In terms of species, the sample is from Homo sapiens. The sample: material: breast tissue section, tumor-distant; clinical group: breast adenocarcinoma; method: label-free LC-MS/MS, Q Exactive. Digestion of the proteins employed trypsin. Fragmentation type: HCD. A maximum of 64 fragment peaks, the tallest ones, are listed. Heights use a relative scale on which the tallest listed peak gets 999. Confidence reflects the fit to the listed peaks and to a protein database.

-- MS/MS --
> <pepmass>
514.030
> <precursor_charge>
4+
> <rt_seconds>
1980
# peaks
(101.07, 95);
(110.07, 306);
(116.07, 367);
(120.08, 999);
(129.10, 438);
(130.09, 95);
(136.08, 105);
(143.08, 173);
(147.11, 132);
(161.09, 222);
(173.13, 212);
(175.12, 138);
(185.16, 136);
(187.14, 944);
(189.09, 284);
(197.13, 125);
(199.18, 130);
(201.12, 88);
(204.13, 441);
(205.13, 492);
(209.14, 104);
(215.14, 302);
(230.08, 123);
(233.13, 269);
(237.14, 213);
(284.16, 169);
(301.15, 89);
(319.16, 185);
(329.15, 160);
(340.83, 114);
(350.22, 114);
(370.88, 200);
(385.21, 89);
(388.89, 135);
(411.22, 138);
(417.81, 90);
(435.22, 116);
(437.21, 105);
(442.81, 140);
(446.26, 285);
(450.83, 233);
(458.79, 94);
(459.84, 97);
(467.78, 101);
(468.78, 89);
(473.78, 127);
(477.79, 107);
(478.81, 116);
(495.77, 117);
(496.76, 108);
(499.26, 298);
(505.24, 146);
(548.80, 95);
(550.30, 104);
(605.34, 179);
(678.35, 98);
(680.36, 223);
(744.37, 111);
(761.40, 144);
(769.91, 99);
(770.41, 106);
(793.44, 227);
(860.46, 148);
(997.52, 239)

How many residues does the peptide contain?
19 residues.

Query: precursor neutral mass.
2052.091 Da, calculated as (m/z − 1.00728) × 4.

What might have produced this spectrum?
STITLDGGVLVHVQKWDGK
Estimated confidence: almost certain
Could also be: nothing close

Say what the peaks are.
101.07 [immonium Q], 110.07 [immonium H], 129.10 [y1-H2O], 130.09 [y1-NH3], 147.11 [y1], 161.09 [a2], 189.09 [b2], 204.13 [y2], 230.08 [int(DGG)], 284.16 [b3-H2O], 301.15 [y3-H2O], 319.16 [y3], 329.15 [int(DGGV)], 350.22 [int(LVH)], 385.21 [b4-H2O], 499.26 [y8++], 505.24 [y4], 548.80 [y9++], 605.34 [y10++], 744.37 [y6-NH3], 761.40 [y6], 860.46 [y7], 997.52 [y8]

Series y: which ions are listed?
y1, y2, y3, y4, y6, y7, y8, y9 and y10.

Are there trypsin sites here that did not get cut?
Missed cleavage count: 1; located after K15.

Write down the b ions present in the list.
b2.